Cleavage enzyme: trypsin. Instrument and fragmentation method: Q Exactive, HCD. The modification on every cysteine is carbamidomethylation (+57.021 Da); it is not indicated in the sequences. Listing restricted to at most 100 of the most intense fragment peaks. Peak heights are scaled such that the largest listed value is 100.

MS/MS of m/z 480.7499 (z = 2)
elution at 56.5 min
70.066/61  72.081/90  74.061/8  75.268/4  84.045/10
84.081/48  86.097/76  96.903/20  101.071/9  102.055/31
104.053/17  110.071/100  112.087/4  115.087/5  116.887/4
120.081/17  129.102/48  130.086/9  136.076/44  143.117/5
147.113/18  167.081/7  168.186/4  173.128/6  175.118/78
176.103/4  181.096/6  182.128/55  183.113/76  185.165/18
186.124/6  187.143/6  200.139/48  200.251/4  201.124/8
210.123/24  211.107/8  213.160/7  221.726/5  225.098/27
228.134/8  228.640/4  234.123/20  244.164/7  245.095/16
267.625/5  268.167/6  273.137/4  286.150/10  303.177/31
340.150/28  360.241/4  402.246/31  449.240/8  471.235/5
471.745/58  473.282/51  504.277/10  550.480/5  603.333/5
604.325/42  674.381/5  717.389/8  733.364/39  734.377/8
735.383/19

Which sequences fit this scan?
QVEMAVQR
Estimated confidence: very high
Other candidates: none in contention

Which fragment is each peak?
72.081 immonium V; 175.118 y1; 471.745 precursor-18^2+; 473.282 y4; 200.139 a2; 604.325 y5; 733.364 y6; 402.246 y3; 303.177 y2; 102.055 immonium E; 340.150 b3-17; 210.123 b2-18; 104.053 immonium M; 84.045 immonium E-18; 286.150 y2-17; 101.071 a1; 211.107 b2-17; 228.134 b2; 112.087 immonium R-17